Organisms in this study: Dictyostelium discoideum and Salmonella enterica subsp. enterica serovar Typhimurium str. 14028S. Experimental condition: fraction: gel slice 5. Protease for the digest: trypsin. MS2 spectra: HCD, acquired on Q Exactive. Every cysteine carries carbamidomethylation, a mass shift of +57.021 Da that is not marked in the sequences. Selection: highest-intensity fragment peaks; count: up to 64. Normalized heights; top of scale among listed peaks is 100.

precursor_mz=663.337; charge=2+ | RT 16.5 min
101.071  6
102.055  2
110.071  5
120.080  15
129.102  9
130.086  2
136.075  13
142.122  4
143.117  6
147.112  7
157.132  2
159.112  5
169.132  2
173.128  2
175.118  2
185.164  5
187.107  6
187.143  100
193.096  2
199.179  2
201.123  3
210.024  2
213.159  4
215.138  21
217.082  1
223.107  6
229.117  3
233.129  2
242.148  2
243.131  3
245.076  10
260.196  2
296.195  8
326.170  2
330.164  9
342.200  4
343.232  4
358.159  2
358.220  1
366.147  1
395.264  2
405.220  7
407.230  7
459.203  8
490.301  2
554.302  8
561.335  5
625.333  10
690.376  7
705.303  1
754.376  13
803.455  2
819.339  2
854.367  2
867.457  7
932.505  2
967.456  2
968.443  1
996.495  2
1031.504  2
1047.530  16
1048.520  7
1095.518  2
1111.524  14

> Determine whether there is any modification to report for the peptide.
Yes. On the peptide: oxidation on M9.

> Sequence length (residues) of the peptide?
Peptide length = 11 residues.

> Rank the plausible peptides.
* TIDEIEAFM(ox)LK 99%

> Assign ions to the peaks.
102.06 [imm. E] | 120.08 [imm. F] | 129.10 [y1-18] | 130.09 [y1-17] | 147.11 [y1] | 187.14 [a2] | 201.12 [ID-28 internal] | 215.14 [b2] | 217.08 [DE-28 internal] | 229.12 [ID internal] | 243.13 [EI internal] | 245.08 [DE internal] | 260.20 [y2] | 330.16 [b3] | 343.23 [y3-64] | 358.16 [IDE internal] | 366.15 [AFM(ox) internal] | 407.23 [y3] | 459.20 [b4] | 490.30 [y4-64] | 554.30 [y4] | 561.34 [y5-64] | 625.33 [y5] | 690.38 [y6-64] | 754.38 [y6] | 867.46 [y7] | 932.51 [y8-64] | 996.50 [y8] | 1047.53 [y9-64] | 1111.52 [y9]